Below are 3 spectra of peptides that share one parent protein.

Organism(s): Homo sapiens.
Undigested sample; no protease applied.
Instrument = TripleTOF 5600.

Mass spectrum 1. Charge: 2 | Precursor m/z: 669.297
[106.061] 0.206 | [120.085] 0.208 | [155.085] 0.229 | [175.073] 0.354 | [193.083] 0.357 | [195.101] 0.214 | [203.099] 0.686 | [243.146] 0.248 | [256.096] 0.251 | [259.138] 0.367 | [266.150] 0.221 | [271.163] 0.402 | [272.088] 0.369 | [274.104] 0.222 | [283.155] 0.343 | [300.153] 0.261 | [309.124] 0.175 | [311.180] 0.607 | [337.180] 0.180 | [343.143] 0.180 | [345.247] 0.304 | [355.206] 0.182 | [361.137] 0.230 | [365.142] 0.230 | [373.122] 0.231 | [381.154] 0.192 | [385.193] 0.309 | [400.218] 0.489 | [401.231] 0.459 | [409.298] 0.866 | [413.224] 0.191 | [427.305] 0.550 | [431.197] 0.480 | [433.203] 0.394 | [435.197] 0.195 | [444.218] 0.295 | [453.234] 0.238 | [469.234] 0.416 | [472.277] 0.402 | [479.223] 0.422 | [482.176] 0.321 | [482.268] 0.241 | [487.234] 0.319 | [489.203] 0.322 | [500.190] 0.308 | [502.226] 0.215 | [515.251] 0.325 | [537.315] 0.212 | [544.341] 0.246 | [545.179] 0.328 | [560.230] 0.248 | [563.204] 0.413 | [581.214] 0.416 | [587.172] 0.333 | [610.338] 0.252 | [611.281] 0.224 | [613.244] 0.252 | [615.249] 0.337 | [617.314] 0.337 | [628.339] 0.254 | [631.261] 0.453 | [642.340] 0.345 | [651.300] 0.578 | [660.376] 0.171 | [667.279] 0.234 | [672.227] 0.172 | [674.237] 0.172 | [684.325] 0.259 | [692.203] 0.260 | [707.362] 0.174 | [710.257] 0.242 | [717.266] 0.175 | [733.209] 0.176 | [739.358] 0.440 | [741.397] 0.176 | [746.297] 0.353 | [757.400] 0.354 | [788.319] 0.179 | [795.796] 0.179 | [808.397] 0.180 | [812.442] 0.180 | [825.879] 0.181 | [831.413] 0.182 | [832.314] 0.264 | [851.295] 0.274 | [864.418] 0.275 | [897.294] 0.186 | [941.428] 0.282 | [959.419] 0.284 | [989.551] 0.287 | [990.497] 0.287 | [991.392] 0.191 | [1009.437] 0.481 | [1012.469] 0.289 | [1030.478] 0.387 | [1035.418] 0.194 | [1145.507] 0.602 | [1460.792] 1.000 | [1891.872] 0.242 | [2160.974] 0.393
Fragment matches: 193.083 [y2 +SS] | 581.214 [y6] | 710.257 [y7 +E] | 400.218 [b5] | 515.251 [b6 +D] | 628.339 [b7 +L] | 757.400 [b8 +E] | 959.419 [b10 +DS] | 1030.478 [b11 +A] | 1145.507 [b12 +D] | 175.073 [y2-18] | 361.137 [y4-18] | 563.204 [y6-18] | 991.392 [y10-18] | 311.180 [b4-18] | 610.338 [b7-18] | 739.358 [b8-18] | 941.428 [b10-18] | 1012.469 [b11-18] | 256.096 [internal DSA-18] | 274.104 [internal DSA] | 300.153 [internal LAD]
Top hit: GASLADLEDSADSS
Est. probability: 99%
Runners-up: none found

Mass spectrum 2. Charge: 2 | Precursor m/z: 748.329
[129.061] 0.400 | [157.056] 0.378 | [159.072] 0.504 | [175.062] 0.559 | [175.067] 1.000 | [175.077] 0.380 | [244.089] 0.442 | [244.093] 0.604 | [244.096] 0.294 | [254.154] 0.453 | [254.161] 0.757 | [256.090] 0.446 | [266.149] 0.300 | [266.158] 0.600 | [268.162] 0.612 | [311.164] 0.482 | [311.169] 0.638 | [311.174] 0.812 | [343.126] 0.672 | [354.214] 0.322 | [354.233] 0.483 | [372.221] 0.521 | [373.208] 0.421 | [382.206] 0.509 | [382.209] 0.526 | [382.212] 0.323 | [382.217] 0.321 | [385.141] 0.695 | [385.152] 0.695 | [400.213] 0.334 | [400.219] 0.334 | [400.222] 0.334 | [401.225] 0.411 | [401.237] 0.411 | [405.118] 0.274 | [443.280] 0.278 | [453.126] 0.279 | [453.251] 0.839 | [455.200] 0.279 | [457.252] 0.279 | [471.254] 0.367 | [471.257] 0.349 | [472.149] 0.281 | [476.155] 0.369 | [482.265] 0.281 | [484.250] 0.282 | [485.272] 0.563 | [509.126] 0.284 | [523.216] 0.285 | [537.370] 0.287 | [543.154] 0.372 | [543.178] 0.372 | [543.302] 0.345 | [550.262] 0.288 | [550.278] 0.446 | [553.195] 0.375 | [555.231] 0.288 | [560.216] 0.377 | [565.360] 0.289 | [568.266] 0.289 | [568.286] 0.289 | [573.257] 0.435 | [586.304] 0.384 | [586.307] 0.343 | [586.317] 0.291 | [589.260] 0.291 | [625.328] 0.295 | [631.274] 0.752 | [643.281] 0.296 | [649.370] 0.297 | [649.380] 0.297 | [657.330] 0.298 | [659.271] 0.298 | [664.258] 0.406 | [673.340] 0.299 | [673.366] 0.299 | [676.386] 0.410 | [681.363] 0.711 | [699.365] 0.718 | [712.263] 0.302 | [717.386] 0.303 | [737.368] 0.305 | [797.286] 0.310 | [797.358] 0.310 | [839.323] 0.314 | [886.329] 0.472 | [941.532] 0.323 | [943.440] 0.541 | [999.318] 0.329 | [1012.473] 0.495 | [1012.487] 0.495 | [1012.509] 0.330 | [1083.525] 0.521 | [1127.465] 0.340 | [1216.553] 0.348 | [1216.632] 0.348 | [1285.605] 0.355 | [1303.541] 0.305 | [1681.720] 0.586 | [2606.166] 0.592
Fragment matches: 553.195 [y6] | 797.286 [y8 +ED] | 129.061 [b2 +AG] | 400.219 [b5 +ASL] | 471.257 [b6 +A] | 586.304 [b7 +D] | 699.365 [b8 +L] | 943.440 [b10 +ED] | 1216.553 [b13 +SAD] | 1303.541 [b14 +S] | 175.067 [y2-18] | 382.209 [b5-18] | 453.251 [b6-18] | 568.266 [b7-18] | 681.363 [b8-18] | 1012.473 [b11-18] | 1083.525 [b12-18] | 1285.605 [b14-18] | 372.221 [a5]
Top hit: AGASLADLEDSADSSS
Est. probability: 99%
Runners-up: none found

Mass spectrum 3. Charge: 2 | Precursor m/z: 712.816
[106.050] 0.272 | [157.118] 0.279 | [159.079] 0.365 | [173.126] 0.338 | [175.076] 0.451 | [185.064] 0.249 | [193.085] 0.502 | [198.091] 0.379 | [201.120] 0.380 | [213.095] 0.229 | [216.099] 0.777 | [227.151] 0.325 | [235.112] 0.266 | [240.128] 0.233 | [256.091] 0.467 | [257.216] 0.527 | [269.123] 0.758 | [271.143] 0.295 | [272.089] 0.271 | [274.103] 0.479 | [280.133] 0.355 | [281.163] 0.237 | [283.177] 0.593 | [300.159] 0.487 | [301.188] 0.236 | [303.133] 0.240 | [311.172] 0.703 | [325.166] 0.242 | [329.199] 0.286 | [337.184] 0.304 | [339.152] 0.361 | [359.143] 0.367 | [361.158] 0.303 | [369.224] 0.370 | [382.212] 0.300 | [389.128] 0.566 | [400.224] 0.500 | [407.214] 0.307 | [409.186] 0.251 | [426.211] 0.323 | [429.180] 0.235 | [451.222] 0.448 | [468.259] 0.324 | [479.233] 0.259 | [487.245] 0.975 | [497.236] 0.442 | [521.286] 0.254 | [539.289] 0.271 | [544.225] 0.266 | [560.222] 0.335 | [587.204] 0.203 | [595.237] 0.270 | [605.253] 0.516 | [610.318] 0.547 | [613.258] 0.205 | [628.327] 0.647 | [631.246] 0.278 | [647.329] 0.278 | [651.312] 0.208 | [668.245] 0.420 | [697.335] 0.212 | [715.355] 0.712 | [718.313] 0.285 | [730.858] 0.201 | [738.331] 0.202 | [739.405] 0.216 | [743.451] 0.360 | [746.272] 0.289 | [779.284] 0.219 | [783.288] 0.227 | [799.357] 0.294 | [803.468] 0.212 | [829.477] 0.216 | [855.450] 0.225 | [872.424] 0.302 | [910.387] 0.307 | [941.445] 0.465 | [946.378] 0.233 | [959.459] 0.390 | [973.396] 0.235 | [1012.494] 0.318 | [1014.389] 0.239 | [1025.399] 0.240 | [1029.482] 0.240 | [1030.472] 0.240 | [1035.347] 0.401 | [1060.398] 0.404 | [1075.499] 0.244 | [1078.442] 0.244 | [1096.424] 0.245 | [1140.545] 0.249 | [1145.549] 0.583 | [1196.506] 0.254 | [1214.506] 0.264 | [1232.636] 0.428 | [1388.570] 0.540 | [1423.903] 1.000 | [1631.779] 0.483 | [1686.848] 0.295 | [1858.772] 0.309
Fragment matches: 106.050 [y1 +S] | 193.085 [y2 +S] | 668.245 [y7] | 910.387 [y9 +LE] | 1025.399 [y10 +D] | 1096.424 [y11 +A] | 216.099 [b3 +GAS] | 400.224 [b5 +LA] | 628.327 [b7 +DL] | 872.424 [b9 +ED] | 959.459 [b10 +S] | 1030.472 [b11 +A] | 1145.549 [b12 +D] | 175.076 [y2-18] | 779.284 [y8-18] | 1078.442 [y11-18] | 198.091 [b3-18] | 311.172 [b4-18] | 382.212 [b5-18] | 497.236 [b6-18] | 610.318 [b7-18] | 941.445 [b10-18] | 1012.494 [b11-18] | 1214.506 [b13-18] | 256.091 [internal DSA-18] | 274.103 [internal DSA] | 300.159 [internal LAD] | 389.128 [internal DSAD]
Top hit: GASLADLEDSADSSS
Est. probability: 99%
Runners-up: none found

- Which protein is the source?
  Integral membrane protein DGCR2/IDD (DGCR2, P98153).

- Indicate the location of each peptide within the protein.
  AGASLADLEDSADSSS (500-515), GASLADLEDSADSS (501-514), GASLADLEDSADSSS (501-515).

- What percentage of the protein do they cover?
  Coverage: 16 of 550 residues, 3%.